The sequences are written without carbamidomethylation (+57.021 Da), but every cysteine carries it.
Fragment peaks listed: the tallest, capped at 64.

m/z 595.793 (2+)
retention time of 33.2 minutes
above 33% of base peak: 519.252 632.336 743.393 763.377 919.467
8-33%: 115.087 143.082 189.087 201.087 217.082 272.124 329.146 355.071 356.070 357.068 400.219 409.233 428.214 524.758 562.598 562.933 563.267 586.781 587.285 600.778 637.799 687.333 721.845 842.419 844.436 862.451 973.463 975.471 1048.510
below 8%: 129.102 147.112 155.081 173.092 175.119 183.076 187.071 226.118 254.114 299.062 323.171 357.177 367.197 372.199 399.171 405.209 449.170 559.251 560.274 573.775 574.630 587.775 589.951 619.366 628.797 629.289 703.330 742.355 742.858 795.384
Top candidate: AAEGVMLNTER [0.99]
Elemental formula: C48H83N15O18S; Monoisotopic mass: 1189.5761 Da; Intensity explained: 53%; Cleavages seen: 9 of 10
Fragment matches: y1 at 175.119 | y3 at 405.209 | y4 at 519.252 | y5 at 632.336 | y6 at 763.377 | y7 at 862.451 | y8 at 919.467 | y9 at 1048.510 | y9++ at 524.758 | y10++ at 560.274 | b2 at 143.082 | b3 at 272.124 | b4 at 329.146 | b5 at 428.214 | b6 at 559.251 | y7-H2O at 844.436 | b3-H2O at 254.114 | a2 at 115.087 | a5 at 400.219 | parent-NH3++ at 587.285 | internal-AE-CO at 173.092 | internal-AE-H2O at 183.076 | internal-EG at 187.071 | internal-AE at 201.087 | internal-AEGV at 357.177

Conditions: Origin (species): Homo sapiens. Fragment ions were generated by HCD.